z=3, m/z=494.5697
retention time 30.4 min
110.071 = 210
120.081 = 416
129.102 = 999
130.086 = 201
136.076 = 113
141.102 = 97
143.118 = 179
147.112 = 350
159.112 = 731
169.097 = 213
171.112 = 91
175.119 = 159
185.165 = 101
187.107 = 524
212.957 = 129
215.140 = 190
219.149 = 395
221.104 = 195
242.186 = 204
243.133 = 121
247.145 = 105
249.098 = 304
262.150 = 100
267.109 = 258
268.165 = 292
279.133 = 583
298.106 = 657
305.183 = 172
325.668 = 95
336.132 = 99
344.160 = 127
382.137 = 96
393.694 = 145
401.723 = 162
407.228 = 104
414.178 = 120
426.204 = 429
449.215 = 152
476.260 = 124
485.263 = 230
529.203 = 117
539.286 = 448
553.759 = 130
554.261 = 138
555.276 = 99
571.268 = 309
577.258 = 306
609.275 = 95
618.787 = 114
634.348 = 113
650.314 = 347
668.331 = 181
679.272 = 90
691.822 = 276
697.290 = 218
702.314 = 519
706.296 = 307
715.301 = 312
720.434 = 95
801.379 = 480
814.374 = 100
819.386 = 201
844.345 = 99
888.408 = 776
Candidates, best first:
#1 VFEHDSVELKC[+47.9847]K	0.90
Modified residues: trioxidation on C11
Molecular formula: C63H100N16O23S
Precursor mass error: +0.3 ppm
Protein match: S-formylglutathione hydrolase (ESD, Q08E20)
Organism: Bos taurus
Neutral mass: 1480.687 Da
Fragment matches:
* 147.112 = y1
* 298.106 = y2
* 426.204 = y3
* 539.286 = y4
* 668.331 = y5
* 553.759 = y9²⁺
* 691.822 = y11²⁺
* 247.145 = b2
* 715.301 = b6
* 814.374 = b7
* 129.102 = y1-H2O
* 130.086 = y1-NH3
* 650.314 = y5-H2O
* 325.668 = y5-H2O²⁺
* 609.275 = y10-H2O²⁺
* 697.290 = b6-H2O
* 219.149 = a2
* 382.137 = int(EHD)
* 414.178 = int(FEH)
* 529.203 = int(FEHD)
* 110.071 = imm(H)
* 120.081 = imm(F)
* 554.261 = y9²⁺+i

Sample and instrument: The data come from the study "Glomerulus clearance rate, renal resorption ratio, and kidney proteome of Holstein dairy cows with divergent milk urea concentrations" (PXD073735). Biological source: Bos taurus. Conditions of this sample: strain: German Holstein; material: kidney cortex and medulla; medium: total mixed ration, 15% crude protein. Cleaved with trypsin. Data were collected on Q Exactive HF.